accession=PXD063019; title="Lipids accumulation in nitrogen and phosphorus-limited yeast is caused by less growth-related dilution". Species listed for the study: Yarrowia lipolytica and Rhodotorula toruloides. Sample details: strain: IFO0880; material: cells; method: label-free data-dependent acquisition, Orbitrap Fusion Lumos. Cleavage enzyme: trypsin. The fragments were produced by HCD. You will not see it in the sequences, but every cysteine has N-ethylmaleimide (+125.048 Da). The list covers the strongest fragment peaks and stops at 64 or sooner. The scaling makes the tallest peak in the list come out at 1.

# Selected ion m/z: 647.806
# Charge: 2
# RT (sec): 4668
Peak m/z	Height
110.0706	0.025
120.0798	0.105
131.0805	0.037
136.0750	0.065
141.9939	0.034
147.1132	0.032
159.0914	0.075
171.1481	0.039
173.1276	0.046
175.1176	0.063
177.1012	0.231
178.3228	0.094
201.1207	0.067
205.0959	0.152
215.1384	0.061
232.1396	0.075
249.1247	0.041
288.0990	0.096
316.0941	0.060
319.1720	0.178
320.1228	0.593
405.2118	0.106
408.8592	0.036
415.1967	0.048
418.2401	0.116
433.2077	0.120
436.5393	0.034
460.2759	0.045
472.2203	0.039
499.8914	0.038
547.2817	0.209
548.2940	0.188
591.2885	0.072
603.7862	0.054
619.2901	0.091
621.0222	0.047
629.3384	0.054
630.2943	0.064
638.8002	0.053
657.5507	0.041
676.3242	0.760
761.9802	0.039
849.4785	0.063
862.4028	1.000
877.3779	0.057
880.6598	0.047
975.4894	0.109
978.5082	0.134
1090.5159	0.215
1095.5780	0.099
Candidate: GFDLWEEVSGR
Match confidence: 0.99
Theoretical neutral mass: 1293.5990 Da
Bond coverage: 9 of 10
Neutral mass: 1293.597 Da
Ion assignments: y1 +R = 175.12, y2 +G = 232.14, y3 +S = 319.17, y4 +V = 418.24, y5 +E = 547.28, y6 +E = 676.32, y7 +W = 862.40, y8 +L = 975.49, y9 +D = 1090.52, b2 +GF = 205.10, b3 +D = 320.12, b4 +L = 433.21, b5 +W = 619.29, b7 +EE = 877.38, b4-H2O = 415.20, a2 = 177.10, a4 = 405.21, a5 = 591.29, prec-H2O^2 = 638.80, Imm-F = 120.08, Imm-W = 159.09